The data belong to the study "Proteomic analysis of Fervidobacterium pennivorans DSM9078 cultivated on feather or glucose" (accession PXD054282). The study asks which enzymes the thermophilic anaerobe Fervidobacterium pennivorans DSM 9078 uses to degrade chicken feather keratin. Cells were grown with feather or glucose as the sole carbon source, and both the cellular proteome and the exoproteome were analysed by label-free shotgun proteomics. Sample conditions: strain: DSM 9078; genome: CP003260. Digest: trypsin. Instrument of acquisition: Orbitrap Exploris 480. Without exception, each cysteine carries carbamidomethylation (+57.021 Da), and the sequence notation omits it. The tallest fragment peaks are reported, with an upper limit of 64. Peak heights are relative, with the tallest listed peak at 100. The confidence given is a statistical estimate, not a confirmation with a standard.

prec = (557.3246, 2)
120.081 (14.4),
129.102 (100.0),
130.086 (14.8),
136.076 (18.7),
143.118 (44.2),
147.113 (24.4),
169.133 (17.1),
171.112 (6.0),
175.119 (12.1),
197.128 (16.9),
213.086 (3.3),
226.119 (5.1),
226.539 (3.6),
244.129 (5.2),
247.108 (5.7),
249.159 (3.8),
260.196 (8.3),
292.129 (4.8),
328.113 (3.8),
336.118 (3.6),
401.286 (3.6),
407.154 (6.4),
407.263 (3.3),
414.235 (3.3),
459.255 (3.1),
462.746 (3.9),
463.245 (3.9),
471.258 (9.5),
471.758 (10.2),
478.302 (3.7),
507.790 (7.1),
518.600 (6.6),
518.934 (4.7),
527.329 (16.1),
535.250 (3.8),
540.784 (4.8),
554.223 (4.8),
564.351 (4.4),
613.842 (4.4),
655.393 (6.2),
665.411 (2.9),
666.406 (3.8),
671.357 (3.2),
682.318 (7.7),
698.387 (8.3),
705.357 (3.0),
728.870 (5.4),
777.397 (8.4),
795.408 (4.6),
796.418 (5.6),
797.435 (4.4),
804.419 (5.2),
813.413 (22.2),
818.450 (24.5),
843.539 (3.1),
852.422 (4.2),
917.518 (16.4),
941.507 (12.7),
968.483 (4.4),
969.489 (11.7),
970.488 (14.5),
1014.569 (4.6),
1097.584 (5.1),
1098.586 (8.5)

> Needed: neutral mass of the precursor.
The neutral mass is 1112.635 Da, from (m/z − 1.00728) × 2.

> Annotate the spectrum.
y_1 = 175.119 | y_5 = 527.329 | y_6 = 655.393 | y_7 = 818.450 | y_8 = 917.518 | y_9 = 1014.569 | y_9++ = 507.790 | b_2 = 197.128 | b_4 = 459.255 | a_2 = 169.133 | immonium Y = 136.076

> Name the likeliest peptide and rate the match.
VPVYQPVGVR
ID confidence: near certain

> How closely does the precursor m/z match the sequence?
+0.4 ppm, based on a calculated m/z of 557.3244.